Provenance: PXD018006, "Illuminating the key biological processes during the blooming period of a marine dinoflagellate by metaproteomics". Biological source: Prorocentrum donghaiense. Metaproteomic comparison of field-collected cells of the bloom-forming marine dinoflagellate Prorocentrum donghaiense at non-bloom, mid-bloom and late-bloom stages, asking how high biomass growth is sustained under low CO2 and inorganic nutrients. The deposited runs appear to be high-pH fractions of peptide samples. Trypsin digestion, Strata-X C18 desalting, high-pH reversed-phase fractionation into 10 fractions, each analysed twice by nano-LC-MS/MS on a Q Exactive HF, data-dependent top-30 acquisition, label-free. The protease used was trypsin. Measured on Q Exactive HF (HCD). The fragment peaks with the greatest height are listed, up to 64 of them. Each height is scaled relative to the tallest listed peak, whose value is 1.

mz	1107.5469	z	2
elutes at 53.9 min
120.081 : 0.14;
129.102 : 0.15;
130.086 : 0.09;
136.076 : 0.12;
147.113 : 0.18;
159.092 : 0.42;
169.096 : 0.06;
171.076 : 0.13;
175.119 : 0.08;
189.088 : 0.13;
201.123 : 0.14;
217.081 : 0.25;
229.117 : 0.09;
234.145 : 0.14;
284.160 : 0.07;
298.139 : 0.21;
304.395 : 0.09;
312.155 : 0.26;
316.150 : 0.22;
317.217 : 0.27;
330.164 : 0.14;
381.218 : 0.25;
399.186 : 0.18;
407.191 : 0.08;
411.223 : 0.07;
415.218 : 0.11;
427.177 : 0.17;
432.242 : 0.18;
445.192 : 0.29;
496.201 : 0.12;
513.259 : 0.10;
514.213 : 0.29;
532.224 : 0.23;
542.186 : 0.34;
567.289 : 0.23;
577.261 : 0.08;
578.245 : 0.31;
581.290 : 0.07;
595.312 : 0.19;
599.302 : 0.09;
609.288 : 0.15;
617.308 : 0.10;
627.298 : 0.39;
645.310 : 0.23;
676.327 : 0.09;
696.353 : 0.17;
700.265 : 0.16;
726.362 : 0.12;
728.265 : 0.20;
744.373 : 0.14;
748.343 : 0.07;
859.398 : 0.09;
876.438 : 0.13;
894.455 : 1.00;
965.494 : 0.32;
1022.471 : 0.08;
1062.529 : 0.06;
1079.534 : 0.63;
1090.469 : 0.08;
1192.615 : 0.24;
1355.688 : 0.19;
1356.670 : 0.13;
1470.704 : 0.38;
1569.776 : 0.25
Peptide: N(deam)TIDSLVDYINAPTTYDGLK (99%)
Formula: C98H152N22O36
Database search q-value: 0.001
Neutral mass: 2213.079 Da
Residues whose order the peaks leave open: N1-T2, P13-T14, G18-L19
Assignments:
y1-18: 129.102
y1-17: 130.086
Imm-Y: 136.076
y1: 147.113
int. AP: 169.096
a2: 189.088
int. SL: 201.123
b2: 217.081
int. ID: 229.117
int. IDS-18: 298.139
b3-18: 312.155
int. IDS: 316.150
y3: 317.217
b3: 330.164
y4-17: 415.218
b4-18: 427.177
y4: 432.242
b4: 445.192
b5-18: 514.213
b5: 532.224
int. PTTYD: 578.245
y5: 595.312
a6: 617.308
b6-18: 627.298
b6: 645.310
y6: 696.353
b7-18: 726.362
b7: 744.373
b8: 859.398
y8-18: 876.438
y8: 894.455
y9: 965.494
b9: 1022.471
y10: 1079.534
y11: 1192.615
y12: 1355.688
y13: 1470.704
y14: 1569.776